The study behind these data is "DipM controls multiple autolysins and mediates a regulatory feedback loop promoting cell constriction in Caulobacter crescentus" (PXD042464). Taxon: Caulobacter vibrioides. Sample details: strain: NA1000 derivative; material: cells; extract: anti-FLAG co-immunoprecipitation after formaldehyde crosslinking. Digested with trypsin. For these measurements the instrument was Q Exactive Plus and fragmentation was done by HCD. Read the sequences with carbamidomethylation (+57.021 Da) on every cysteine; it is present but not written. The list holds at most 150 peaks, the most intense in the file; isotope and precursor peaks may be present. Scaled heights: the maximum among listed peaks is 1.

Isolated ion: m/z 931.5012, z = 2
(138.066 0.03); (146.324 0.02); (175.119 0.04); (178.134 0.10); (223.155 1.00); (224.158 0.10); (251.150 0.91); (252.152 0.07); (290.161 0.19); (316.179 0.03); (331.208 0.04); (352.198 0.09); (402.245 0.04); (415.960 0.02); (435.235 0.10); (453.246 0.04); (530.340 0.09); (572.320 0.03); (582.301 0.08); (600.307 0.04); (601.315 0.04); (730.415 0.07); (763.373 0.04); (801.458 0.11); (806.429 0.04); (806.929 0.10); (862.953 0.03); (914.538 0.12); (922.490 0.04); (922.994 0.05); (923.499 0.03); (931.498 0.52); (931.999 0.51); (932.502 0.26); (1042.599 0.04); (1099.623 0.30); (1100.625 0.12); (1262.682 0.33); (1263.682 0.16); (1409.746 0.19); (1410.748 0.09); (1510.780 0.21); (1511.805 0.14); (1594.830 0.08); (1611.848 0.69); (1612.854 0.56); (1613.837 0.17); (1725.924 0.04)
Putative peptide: HITTFYGQLAAEKAGVR
Certainty: confident, 99%
PTMs: none | Chemical formula: C84H132N24O24 | Theoretical neutral mass: 1860.9846 Da | Error: +1.7 ppm | Explained intensity: 89% | Backbone bonds with an ion: 13 of 16 | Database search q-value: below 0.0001 | From protein: Soluble lytic murein transglycosylase SdpA (sdpA, A0A0H3C7P1) | Location: 406-422 | Measured neutral mass: 1860.988 Da | Residues whose order the peaks leave open: H1-I2, A11-E12, G15-V16
Matched peaks:
* 175.119 = y_1
* 223.155 = a_2
* 224.158 = a_2 isotope
* 251.150 = b_2
* 252.152 = b_2 isotope
* 331.208 = y_3
* 352.198 = b_3
* 402.245 = y_4
* 435.235 = b_4-H2O
* 453.246 = b_4
* 530.340 = y_5
* 572.320 = a_5
* 582.301 = b_5-H2O
* 600.307 = b_5
* 730.415 = y_7
* 763.373 = b_6
* 801.458 = y_8
* 806.429 = y_15++
* 914.538 = y_9
* 922.490 = parent-H2O++
* 922.994 = parent-H2O++ isotope
* 923.499 = parent-H2O++ 2nd isotope
* 931.498 = parent++
* 931.999 = parent++ isotope
* 932.502 = parent++ 2nd isotope
* 1042.599 = y_10
* 1099.623 = y_11
* 1100.625 = y_11 isotope
* 1262.682 = y_12
* 1263.682 = y_12 isotope
* 1409.746 = y_13
* 1410.748 = y_13 isotope
* 1510.780 = y_14
* 1594.830 = y_15-NH3
* 1611.848 = y_15
* 1612.854 = y_15 isotope